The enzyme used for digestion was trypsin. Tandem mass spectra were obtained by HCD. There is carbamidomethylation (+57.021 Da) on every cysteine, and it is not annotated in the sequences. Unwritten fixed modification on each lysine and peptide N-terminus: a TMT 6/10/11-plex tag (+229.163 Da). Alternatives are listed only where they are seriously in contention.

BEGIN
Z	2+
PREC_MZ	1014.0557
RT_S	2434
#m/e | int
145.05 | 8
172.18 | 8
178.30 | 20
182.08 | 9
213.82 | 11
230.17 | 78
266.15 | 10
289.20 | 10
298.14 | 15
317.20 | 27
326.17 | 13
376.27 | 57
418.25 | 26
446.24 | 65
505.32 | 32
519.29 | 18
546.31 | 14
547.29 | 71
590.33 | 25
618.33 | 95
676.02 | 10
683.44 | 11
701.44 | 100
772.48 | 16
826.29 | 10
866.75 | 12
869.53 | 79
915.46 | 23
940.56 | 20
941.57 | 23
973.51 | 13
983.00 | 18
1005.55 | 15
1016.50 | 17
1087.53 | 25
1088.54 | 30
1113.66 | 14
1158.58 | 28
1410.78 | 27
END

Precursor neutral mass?
2026.097 Da, obtained as 2 × (m/z − 1.00728).

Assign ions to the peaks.
376.27 -> y1, 505.32 -> y2, 701.44 -> y4, 772.48 -> y5, 869.53 -> y6, 940.56 -> y7, 317.20 -> b1, 446.24 -> b2, 547.29 -> b3, 618.33 -> b4, 915.46 -> b7, 1016.50 -> b8, 1087.53 -> b9, 1158.58 -> b10, 289.20 -> a1, 418.25 -> a2, 519.29 -> a3, 590.33 -> a4, 1005.55 -> parent-NH3++, 266.15 -> int. PAP, 298.14 -> int. PAE, 326.17 -> int. PVE, 230.17 -> intact tag, 1088.54 -> b9 isotope

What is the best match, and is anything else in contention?
SETAPAETAAPAPVEK - 99%

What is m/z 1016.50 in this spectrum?
The ion b8 accounts for m/z 1016.50: the first 8 residues (SETAPAET), charge 1+.

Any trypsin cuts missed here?
Missed cleavages: none.

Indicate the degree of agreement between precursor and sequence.
The calculated value is m/z 1014.0567, and the resulting error is -1.0 ppm.

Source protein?
Histone H1.5 (H1-5, P43276, Mus musculus), residues 2 to 17 (shared; other genes: 1).